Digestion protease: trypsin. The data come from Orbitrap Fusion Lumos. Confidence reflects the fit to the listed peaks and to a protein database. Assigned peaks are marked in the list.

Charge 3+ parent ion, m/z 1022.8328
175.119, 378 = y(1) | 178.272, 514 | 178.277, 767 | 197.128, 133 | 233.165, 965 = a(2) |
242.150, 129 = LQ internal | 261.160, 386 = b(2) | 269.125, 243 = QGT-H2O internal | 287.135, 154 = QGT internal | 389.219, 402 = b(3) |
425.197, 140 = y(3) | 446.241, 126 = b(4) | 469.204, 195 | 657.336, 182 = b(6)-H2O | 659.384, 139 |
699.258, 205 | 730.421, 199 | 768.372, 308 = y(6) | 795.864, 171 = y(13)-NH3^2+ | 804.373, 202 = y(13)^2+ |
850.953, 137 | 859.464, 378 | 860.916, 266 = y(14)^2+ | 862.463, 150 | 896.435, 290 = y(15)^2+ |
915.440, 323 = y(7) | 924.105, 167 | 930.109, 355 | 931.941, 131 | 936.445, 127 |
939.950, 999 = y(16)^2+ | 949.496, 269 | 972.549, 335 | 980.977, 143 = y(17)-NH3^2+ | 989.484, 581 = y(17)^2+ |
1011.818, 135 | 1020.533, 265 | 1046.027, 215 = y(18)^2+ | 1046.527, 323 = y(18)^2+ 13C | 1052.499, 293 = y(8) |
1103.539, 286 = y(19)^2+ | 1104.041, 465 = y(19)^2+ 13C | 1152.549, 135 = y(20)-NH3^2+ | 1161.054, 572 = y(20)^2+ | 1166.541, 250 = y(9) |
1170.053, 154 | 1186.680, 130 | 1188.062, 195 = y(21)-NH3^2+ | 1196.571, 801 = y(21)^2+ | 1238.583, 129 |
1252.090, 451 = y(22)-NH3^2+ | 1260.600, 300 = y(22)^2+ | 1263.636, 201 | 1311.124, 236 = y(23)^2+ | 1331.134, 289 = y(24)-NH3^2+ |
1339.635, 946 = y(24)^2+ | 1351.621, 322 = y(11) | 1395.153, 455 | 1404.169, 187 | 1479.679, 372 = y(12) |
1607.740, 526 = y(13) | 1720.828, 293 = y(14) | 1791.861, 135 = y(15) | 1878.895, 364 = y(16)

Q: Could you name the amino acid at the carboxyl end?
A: Arginine [R].

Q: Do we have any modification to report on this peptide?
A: Nope.

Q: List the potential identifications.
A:
- FLQGTQADDLVSAIQQNANHFTELFCR (very strong)

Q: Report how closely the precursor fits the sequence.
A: theoretical_mz=1022.8294; error=+3.3 ppm.

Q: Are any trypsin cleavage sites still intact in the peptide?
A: None present.